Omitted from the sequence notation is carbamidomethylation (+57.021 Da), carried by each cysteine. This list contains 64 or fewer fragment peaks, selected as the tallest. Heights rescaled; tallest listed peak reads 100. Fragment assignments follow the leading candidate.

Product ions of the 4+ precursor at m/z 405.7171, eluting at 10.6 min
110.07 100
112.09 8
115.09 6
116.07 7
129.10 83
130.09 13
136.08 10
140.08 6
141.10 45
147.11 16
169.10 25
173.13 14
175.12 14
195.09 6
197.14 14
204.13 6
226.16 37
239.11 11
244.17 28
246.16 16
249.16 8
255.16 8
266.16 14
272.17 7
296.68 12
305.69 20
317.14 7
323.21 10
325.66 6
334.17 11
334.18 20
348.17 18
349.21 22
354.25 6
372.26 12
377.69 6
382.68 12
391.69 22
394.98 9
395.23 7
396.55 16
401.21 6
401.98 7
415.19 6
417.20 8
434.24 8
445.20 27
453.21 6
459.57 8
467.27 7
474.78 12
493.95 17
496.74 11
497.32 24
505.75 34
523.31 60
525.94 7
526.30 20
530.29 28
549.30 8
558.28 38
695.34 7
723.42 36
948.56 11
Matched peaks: H immonium = 110.07; R-17 immonium = 112.09; y1-18 = 129.10; y1-17 = 130.09; y1 = 147.11; y2-18 = 226.16; y2 = 244.17; y4^2+ = 255.16; y5-18^2+ = 296.68; y5^2+ = 305.69; b2 = 317.14; b5^2+ = 348.17; y3-18 = 354.25; y3 = 372.26; b6-18^2+ = 382.68; b6^2+ = 391.69; precursor-18^4+ = 401.21; a3 = 417.20; b3 = 445.20; internal HSLD = 453.21; b11^3+ = 459.57; b8-18^2+ = 496.74; b8^2+ = 505.75; a4 = 530.29; b4 = 558.28; b5 = 695.34
Proposed sequence: RCQLHSLDTHKPK
Match probability: 0.99
Close rivals: none
Modified residues: only the fixed ones
Molecular formula: C68H114N24O20S
Cleavages seen: 10 of 12
Protein's organism: Homo sapiens
Neutral mass: 1618.839 Da
Stretches of unproven order: R1-C2, L7-D8

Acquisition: Sampled organism(s): Homo sapiens. Sample conditions: strain: HEK293; material: cells; fraction: 04. The proteins had been digested by trypsin. Which fragmentation method? HCD.